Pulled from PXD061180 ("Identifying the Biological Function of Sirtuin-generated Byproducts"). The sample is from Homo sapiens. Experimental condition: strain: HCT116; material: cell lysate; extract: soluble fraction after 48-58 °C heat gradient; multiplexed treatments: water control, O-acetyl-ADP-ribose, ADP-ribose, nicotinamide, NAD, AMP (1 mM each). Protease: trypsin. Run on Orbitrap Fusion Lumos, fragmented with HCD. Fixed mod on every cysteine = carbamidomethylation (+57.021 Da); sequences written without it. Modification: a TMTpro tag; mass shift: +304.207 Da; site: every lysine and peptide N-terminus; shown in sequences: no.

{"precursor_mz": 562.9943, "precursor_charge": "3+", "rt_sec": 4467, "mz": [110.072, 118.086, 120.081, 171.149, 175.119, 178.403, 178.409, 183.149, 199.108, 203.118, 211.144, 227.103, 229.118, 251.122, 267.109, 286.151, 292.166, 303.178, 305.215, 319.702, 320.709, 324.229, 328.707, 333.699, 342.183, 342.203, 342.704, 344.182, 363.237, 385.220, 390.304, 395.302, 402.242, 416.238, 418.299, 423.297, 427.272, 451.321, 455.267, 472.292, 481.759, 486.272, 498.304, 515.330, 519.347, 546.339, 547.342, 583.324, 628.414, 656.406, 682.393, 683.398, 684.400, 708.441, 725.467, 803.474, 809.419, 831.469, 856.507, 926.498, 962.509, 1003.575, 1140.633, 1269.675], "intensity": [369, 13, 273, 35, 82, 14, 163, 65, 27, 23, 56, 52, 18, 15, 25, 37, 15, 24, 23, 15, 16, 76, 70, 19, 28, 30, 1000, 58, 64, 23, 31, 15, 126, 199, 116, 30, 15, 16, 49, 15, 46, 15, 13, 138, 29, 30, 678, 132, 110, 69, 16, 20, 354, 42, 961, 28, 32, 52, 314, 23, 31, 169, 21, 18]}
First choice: IEHFMPLLVQR (high)
Calculated monoisotopic mass: 1685.9612 Da | Backbone bonds with an ion: 10 of 10 | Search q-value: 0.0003 | Protein: AP-1 complex subunit mu-2 (AP1M2, Q9Y6Q5) | Protein positions: 30-40 | Protein's organism: Homo sapiens | Measured neutral mass: 1685.961 Da | Order not fixed by the main ion series: none
Peak labels:
y1 175.119
y2 303.178
y3 402.242
y4 515.330
y5 628.414
y6 725.467
y6^2 363.237
y7 856.507
y8 1003.575
y9 1140.633
y10 1269.675
b1 418.299
b2 547.342
b3 684.400
b3^2 342.704
b4 831.469
b4^2 416.238
b5 962.509
b5^2 481.759
y2-NH3 286.151
y3-NH3 385.220
y4-NH3 498.304
y6-NH3 708.441
b3-H2O^2 333.699
a1 390.304
a2 519.347
a3 656.406
a4 803.474
internal PL-CO 183.149
internal PL 211.144
internal EH 267.109
internal PLL 324.229
internal MPL 342.183
internal PLLV 423.297
internal MPLL 455.267
imm. H 110.072
imm. F 120.081
intact tag 305.215